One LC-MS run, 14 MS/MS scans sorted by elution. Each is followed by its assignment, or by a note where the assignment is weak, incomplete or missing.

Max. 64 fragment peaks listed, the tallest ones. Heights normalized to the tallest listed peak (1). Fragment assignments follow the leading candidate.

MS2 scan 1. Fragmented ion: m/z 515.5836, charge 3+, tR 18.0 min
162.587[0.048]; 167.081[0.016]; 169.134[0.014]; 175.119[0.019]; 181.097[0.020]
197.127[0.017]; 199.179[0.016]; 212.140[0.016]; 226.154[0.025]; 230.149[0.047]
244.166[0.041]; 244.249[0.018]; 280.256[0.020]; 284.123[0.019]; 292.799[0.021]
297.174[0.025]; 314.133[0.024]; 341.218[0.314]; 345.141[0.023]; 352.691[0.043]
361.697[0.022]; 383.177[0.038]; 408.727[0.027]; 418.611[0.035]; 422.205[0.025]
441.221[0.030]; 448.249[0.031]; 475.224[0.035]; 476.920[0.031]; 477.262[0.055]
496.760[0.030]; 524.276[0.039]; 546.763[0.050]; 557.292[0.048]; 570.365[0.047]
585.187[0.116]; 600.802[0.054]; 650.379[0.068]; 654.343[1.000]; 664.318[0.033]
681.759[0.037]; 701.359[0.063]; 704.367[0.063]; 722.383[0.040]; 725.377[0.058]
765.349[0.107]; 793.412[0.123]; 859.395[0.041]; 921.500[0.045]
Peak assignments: 212.140 is b2-H2O | 226.154 is y2-H2O | 230.149 is b2 | 244.166 is y2 | 314.133 is int. PSE | 341.218 is y3 | 361.697 is b8-H3PO4++ | 496.760 is y10-H3PO4++ | 524.276 is b6-H3PO4 | 557.292 is y5 | 654.343 is y6 | 722.383 is b8-H3PO4 | 725.377 is y7 | 793.412 is b9-H3PO4
Possible identities:
#1 TKAPGS(ph)PTAPSEPPK: probable
Formula: C64H106N17O25P
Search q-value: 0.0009
Neutral mass: 1543.729 Da

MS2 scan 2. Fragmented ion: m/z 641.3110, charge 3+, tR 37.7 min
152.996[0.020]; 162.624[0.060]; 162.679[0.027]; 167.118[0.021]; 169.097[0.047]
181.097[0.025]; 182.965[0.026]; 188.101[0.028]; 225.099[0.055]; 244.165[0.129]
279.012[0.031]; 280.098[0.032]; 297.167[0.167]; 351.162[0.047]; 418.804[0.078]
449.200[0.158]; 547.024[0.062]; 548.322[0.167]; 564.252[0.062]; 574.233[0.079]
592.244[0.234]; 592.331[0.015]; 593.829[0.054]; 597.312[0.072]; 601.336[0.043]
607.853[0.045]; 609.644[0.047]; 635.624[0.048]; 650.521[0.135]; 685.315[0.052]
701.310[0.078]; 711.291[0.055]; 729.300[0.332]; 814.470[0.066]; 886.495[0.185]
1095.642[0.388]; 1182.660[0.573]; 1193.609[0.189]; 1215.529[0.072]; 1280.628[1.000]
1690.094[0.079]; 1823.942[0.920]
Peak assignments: 225.099 is b2 | 244.165 is y2 | 449.200 is b8++ | 548.322 is y11-H3PO4++ | 564.252 is a5 | 574.233 is b5-H2O | 592.244 is b5 | 597.312 is y11++ | 635.624 is precursor-NH3+++ | 701.310 is a6 | 711.291 is b6-H2O | 729.300 is b6 | 814.470 is y8-H3PO4 | 1095.642 is y11-H3PO4 | 1193.609 is y11
Possible identities:
#1 HSETHHPALTLSSLS(ph)PK: uncertain
#2 HSETHHPALTLS(ph)SLSPK: outside chance
#3 HSETHHPALTLSS(ph)LSPK: outside chance
#4 HSETHHPALT(ph)LSSLSPK: outside chance
Protein match: Ephrin-B3 (LOC113093090, A0A6P6P0W8)
Neutral mass: 1920.911 Da

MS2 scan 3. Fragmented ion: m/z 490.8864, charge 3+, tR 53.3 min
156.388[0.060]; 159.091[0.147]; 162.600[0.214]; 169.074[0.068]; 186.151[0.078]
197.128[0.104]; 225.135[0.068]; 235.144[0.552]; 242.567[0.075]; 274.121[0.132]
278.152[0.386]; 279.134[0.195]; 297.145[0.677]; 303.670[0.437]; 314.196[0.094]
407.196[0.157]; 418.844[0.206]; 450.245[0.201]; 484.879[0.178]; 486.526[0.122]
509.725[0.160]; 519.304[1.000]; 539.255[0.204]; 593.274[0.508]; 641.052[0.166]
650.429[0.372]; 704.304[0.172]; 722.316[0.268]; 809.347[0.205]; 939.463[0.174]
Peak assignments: 159.091 is imm(W) | 274.121 is b4-H2O++ | 278.152 is y2 | 407.196 is y3 | 484.879 is precursor-H2O+++ | 593.274 is y4 | 704.304 is y5-H2O | 722.316 is y5 | 809.347 is y6
Possible identities:
#1 QIRS(ph)PSEWEMK: secure
Formula: C60H96N17O22PS
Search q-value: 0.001
Protein match: LOW QUALITY PROTEIN: microtubule-associated protein 1A-like (LOC113051363, A0A6P6KFF7)
Neutral mass: 1469.637 Da

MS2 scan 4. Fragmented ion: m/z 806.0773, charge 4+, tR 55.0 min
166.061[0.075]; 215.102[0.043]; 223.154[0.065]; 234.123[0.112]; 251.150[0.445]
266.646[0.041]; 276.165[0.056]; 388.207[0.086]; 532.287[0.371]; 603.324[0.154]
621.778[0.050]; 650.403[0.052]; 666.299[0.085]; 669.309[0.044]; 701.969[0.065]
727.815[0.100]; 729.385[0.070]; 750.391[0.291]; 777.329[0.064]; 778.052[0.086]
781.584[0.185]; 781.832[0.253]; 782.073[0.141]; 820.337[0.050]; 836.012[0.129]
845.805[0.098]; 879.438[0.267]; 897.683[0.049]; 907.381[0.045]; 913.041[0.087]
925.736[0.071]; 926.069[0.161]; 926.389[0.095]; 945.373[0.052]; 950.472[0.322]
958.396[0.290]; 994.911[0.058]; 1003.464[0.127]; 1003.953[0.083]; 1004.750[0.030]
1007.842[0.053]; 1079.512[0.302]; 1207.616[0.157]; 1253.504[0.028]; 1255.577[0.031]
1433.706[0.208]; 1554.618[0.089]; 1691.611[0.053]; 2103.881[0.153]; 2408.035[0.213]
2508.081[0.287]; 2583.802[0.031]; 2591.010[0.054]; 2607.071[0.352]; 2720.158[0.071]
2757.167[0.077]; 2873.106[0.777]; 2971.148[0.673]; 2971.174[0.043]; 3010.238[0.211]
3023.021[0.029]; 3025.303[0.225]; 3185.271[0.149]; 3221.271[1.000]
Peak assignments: 223.154 is a2 | 251.150 is b2 | 266.646 is y4++ | 388.207 is b3 | 532.287 is y4 | 603.324 is y5 | 666.299 is b5 | 701.969 is y18+++ | 750.391 is y6 | 777.329 is b6-H2O | 781.584 is precursor-H3PO4++++ | 781.832 is precursor-H3PO4++++ iso1 | 845.805 is b14-H3PO4++ | 879.438 is y7 | 945.373 is y23+++ | 950.472 is y8 | 994.911 is y17++ | 1007.842 is b16++ | 1079.512 is y9 | 1207.616 is y10 | 1433.706 is y12 | 1554.618 is y25++ | 2103.881 is y18 | 2971.148 is y24 | 3010.238 is y25-H3PO4 | 3221.271 is precursor
Possible identities:
#1 LHHYDERS(ph)DGESDS(ph)PEKEAEFAPYPR: uncertain
#2 LHHYDERS(ph)DGES(ph)DSPEKEAEFAPYPR: outside chance
#3 LHHYDERSDGES(ph)DS(ph)PEKEAEFAPYPR: outside chance
Neutral mass: 3220.280 Da

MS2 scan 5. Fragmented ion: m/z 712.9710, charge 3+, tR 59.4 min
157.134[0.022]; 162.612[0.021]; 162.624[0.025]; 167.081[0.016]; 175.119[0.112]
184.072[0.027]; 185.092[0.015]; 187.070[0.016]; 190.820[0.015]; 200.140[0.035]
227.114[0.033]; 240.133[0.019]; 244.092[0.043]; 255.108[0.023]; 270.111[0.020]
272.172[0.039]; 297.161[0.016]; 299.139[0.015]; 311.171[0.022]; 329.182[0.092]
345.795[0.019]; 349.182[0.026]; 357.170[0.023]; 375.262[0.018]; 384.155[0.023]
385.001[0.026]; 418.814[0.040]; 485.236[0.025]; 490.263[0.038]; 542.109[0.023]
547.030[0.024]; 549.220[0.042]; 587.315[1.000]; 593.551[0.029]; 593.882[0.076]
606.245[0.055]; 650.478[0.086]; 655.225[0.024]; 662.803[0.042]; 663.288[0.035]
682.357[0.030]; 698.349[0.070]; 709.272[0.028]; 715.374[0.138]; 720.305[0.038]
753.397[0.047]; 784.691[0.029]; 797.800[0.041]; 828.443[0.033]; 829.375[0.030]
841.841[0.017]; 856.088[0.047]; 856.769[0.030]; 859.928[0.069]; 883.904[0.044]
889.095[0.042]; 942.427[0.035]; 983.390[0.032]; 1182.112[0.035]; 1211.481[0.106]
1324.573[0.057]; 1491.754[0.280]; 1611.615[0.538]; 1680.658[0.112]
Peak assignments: 167.081 is int. PS-H2O | 175.119 is y1 | 184.072 is b3-H2O | 185.092 is int. PS | 255.108 is b4-H2O | 349.182 is y6-H2O++ | 384.155 is b5-H2O | 490.263 is y4 | 587.315 is y5 | 606.245 is b12-H3PO4++ | 655.225 is b12++ | 663.288 is y11++ | 698.349 is y6-NH3 | 715.374 is y6 | 828.443 is y7 | 883.904 is y15-H3PO4++ | 1211.481 is b12-H3PO4 | 1324.573 is b13-H3PO4
Possible identities:
#1 GGSAEC(cam)LHTNS(ph)DLQPSLDR: favoured
#2 GGSAEC(cam)LHT(ph)NSDLQPSLDR: outside chance
Protein match: Regulating synaptic membrane exocytosis protein 1 isoform X1 (rims1b, A0A6P6JK95)
Neutral mass: 2135.891 Da

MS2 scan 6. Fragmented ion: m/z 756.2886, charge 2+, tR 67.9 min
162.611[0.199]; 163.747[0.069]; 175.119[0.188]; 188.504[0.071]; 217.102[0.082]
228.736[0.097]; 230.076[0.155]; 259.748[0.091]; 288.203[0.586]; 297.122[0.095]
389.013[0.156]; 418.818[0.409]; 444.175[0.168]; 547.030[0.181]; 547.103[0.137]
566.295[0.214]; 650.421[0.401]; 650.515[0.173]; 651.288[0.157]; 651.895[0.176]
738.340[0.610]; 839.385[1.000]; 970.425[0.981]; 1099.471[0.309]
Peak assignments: 175.119 is y1 | 288.203 is y2 | 444.175 is b5-H3PO4 | 566.295 is y4 | 738.340 is y6 | 839.385 is y7 | 970.425 is y8 | 1099.471 is y9
Possible identities:
#1 SGS(ph)TEMTGDYDLR: uncertain
#2 S(ph)GSTEMTGDYDLR: outside chance
#3 SGST(ph)EMTGDYDLR: outside chance
Protein match: Transcription factor HIVEP2-like (LOC113120729, A0A6P6RN56)
Neutral mass: 1510.563 Da

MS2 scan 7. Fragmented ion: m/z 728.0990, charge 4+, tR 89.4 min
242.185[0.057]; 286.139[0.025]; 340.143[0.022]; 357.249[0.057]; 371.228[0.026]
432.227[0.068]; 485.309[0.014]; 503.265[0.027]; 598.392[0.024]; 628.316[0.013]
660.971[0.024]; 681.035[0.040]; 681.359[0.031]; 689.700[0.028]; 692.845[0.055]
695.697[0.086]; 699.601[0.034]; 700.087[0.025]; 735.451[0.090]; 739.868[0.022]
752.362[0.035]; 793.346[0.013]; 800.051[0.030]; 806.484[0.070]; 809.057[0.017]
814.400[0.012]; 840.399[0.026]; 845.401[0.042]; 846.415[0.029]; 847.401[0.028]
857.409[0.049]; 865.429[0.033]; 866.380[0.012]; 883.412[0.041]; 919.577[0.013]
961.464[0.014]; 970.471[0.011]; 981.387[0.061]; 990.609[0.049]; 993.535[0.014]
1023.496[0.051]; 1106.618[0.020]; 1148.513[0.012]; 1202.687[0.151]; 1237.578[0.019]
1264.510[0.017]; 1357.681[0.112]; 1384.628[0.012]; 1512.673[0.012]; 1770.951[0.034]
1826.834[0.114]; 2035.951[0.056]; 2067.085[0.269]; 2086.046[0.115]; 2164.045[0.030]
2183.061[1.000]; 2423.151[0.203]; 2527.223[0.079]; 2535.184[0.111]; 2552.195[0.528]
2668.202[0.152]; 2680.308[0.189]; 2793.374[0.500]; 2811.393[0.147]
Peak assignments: 242.185 is b2 | 371.228 is b3 | 432.227 is y4 | 503.265 is y5 | 993.535 is b9 | 1106.618 is b10 | 2668.202 is y23
Possible identities:
#1 LKEGLDISHIQDEFQTS(ph)QEKAPGMK: uncertain
#2 LKEGLDISHIQDEFQT(ph)SQEKAPGMK: outside chance
Protein match: Solute carrier family 12 member 2-like isoform X2 (LOC113082901, A0A6P6NNC7)
Neutral mass: 2908.367 Da

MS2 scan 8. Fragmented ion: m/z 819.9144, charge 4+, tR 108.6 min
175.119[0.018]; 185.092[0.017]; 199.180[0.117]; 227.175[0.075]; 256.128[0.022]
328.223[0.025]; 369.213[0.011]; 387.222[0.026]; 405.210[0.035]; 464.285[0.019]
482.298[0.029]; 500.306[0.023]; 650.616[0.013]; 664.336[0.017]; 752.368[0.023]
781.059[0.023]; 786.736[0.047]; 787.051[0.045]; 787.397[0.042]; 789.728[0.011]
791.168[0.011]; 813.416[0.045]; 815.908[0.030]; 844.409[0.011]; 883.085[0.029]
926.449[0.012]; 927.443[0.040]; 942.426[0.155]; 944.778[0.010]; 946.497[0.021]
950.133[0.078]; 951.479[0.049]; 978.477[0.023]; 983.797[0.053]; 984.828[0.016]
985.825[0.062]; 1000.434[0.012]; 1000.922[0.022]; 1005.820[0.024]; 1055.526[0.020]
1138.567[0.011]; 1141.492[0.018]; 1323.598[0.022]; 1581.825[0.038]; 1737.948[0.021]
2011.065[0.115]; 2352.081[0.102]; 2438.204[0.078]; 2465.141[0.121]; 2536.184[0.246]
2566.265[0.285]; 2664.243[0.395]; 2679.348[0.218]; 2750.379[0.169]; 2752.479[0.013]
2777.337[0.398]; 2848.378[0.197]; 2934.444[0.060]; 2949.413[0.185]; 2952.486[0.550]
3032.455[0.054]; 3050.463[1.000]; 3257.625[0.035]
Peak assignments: 175.119 is y1 | 185.092 is int. PS | 199.180 is a2 | 227.175 is b2 | 328.223 is b3 | 387.222 is int. LTTA | 405.210 is y3 | 482.298 is b5-H2O | 500.306 is b5 | 926.449 is y25+++ | 942.426 is y8 | 950.133 is y26+++ | 983.797 is y27+++ | 2352.081 is y21 | 2438.204 is y23-H3PO4 | 2465.141 is y22 | 2536.184 is y23 | 2566.265 is y24-H3PO4 | 2664.243 is y24 | 2679.348 is y25-H3PO4 | 2750.379 is y26-H3PO4 | 2777.337 is y25 | 2848.378 is y26 | 2949.413 is y27 | 2952.486 is y28-H3PO4 | 3032.455 is y28-H2O | 3050.463 is y28
Possible identities:
#1 LLTTAIQALSAARPEFIASRGS(ph)PSTHDTER: uncertain
#2 LLTTAIQALS(ph)AARPEFIASRGSPSTHDTER: outside chance
#3 LLTTAIQALSAARPEFIAS(ph)RGSPSTHDTER: outside chance
Protein match: Inositol polyphosphate-4-phosphatase type I A (inpp4aa, A0A6P6Q3A9)
Neutral mass: 3275.628 Da

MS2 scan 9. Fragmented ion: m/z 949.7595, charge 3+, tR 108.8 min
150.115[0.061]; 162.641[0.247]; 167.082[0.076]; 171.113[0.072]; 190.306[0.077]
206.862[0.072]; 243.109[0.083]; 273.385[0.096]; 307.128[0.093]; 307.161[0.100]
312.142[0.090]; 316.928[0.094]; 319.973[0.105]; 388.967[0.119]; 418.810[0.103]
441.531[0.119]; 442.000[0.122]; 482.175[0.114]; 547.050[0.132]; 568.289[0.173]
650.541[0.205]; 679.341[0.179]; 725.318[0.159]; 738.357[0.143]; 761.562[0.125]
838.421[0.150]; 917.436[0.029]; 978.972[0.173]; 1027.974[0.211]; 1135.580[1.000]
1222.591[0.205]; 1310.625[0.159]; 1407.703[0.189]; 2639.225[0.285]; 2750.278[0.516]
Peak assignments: 243.109 is b2 | 307.161 is b5++ | 568.289 is y10++ | 725.318 is y6 | 738.357 is y14-H3PO4++ | 838.421 is y7 | 1135.580 is y10 | 1222.591 is y11
Possible identities:
#1 QNLEKT(ph)PPQTGS(ph)PSSPTVLSC(cam)FSPK: favoured
#2 QNLEKT(ph)PPQTGSPSS(ph)PTVLSC(cam)FSPK: outside chance
#3 QNLEKTPPQT(ph)GS(ph)PSSPTVLSC(cam)FSPK: outside chance
Neutral mass: 2846.257 Da

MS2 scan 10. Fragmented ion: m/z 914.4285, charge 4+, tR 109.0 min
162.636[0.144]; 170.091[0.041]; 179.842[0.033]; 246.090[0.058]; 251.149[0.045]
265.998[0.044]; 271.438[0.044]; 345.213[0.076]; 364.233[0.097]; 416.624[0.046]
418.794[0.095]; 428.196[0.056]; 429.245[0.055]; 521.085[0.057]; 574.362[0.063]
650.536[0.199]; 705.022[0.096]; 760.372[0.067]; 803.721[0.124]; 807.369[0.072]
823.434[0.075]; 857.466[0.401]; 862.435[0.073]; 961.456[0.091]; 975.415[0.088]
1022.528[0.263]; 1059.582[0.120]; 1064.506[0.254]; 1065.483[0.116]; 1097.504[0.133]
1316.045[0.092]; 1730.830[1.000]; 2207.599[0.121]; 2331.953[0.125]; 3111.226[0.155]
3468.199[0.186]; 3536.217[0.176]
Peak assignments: 246.090 is b2 | 345.213 is y3 | 428.196 is b4-H2O | 429.245 is y8++ | 574.362 is y5 | 857.466 is y8 | 1059.582 is y10
Possible identities:
#1 NMTVEQLWTGSPTS(ph)PTAEPSATSAATTPADTKPTK: outside chance
#2 NMTVEQLWTGS(ph)PTSPTAEPSATSAATTPADTKPTK: outside chance
Neutral mass: 3653.685 Da

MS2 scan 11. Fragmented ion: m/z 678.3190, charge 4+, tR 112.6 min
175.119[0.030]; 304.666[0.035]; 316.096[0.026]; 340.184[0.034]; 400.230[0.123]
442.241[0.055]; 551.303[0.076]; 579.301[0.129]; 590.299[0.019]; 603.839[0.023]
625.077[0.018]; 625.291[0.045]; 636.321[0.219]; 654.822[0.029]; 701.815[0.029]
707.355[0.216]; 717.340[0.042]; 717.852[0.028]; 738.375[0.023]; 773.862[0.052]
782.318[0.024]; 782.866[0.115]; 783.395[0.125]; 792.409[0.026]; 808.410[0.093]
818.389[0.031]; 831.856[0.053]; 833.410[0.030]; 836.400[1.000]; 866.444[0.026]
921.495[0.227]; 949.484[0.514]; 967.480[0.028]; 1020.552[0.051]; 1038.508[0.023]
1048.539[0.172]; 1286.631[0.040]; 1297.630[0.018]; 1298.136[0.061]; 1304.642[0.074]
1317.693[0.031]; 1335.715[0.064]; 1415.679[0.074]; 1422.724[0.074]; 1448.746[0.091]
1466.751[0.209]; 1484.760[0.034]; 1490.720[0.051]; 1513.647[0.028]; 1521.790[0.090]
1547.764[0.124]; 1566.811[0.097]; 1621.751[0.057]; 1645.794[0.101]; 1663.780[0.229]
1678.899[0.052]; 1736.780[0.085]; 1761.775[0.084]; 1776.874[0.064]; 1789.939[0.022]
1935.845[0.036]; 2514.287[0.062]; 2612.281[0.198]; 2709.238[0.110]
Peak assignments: 175.119 is y1 | 400.230 is y3 | 442.241 is b4 | 551.303 is a5 | 579.301 is b5 | 590.299 is b11++ | 636.321 is b6 | 654.822 is b12++ | 701.815 is y12++ | 707.355 is b7 | 738.375 is b14-NH3++ | 782.318 is y7 | 782.866 is y14-H3PO4++ | 808.410 is a8 | 818.389 is b8-H2O | 831.856 is y14++ | 836.400 is b8 | 921.495 is a9 | 949.484 is b9 | 1304.642 is y12-H3PO4 | 1513.647 is y13-H2O | 1761.775 is y15 | 1776.874 is y16-H3PO4
Possible identities:
#1 ARVDHGAEIVMEALRLS(ph)GGTS(ph)PQR: probable
#2 ARVDHGAEIVMEALRLS(ph)GGT(ph)SPQR: outside chance
Formula: C106H182N36O41P2S
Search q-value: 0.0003
Protein match: Microtubule-associated protein (LOC113053035, A0A6P6KM76)
Neutral mass: 2709.247 Da

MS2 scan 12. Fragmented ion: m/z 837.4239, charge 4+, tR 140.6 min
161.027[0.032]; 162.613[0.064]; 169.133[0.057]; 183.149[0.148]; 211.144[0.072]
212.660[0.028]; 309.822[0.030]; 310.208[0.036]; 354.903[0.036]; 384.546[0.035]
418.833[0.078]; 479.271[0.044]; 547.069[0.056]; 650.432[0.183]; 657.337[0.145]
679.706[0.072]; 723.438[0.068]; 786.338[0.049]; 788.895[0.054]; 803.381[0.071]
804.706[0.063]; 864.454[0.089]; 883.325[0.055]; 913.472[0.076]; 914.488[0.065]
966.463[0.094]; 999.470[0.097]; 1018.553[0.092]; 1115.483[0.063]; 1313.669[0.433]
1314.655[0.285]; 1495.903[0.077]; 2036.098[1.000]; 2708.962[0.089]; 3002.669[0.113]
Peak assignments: 183.149 is int. LP-CO | 211.144 is int. LP | 657.337 is y12++ | 913.472 is y17++ | 966.463 is y9 | 1018.553 is y19++ | 1115.483 is b10 | 1313.669 is y12 | 1314.655 is b24-NH3++ | 2036.098 is y19
Possible identities:
#1 TLPS(ph)PPPDETPVPIVTQAIPHIYTSPGASQR: uncertain
#2 TLPSPPPDET(ph)PVPIVTQAIPHIYTSPGASQR: outside chance
Neutral mass: 3345.666 Da

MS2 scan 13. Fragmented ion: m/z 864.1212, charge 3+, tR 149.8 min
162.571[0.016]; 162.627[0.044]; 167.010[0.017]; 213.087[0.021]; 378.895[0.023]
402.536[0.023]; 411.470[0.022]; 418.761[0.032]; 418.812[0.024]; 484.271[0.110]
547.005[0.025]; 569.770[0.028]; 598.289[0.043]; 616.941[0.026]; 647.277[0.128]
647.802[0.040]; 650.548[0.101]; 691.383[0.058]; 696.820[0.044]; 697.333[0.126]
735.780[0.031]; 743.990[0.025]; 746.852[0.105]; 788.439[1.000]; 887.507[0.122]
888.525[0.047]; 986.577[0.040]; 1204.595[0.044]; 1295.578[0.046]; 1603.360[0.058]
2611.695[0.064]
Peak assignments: 484.271 is b4-H3PO4 | 598.289 is b11-H3PO4++ | 647.277 is b11++ | 691.383 is y6 | 696.820 is b12++ | 788.439 is y7 | 887.507 is y8 | 986.577 is y9
Possible identities:
#1 RMT(ph)IPGEEELGVVLVVPPPPQPR: probable
Formula: C113H189N30O35PS
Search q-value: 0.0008
Protein match: Phosphoinositide phospholipase C (LOC113108444, A0A6P6Q2U8)
Neutral mass: 2589.342 Da

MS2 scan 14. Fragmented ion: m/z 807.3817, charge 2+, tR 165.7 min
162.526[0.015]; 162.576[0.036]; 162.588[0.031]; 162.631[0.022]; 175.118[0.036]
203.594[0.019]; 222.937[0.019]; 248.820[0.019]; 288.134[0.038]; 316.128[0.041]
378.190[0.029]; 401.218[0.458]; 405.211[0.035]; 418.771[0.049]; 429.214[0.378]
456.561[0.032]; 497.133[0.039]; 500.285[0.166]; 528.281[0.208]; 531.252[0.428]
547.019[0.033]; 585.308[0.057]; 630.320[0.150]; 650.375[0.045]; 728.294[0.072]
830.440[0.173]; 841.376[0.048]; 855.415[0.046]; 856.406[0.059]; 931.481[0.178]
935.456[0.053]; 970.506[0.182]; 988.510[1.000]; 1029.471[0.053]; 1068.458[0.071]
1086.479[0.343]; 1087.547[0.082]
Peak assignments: 175.118 is y1 | 288.134 is a3 | 316.128 is b3 | 401.218 is a4 | 405.211 is y3 | 429.214 is b4 | 500.285 is a5 | 528.281 is b5 | 531.252 is y5-H3PO4 | 585.308 is b6 | 630.320 is y6-H3PO4 | 728.294 is y6 | 830.440 is y8-H3PO4 | 841.376 is y7 | 931.481 is y9-H3PO4 | 988.510 is y10-H3PO4 | 1029.471 is y9 | 1068.458 is y10-H2O | 1086.479 is y10
Possible identities:
#1 (pyro)-QGFLVGTSLVGS(ph)TER: probable
Formula: C67H109N18O26P
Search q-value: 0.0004
Neutral mass: 1612.749 Da

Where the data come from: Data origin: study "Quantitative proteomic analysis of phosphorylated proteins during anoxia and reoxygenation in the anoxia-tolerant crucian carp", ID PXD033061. Sampled organism(s): Carassius carassius. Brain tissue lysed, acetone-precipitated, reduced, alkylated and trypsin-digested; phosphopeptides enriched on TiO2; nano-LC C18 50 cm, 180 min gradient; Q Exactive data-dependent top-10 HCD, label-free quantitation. The sample: material: brain; extract: phosphopeptides (TiO2 enrichment). The digesting enzyme was trypsin. MS instrument: Q Exactive.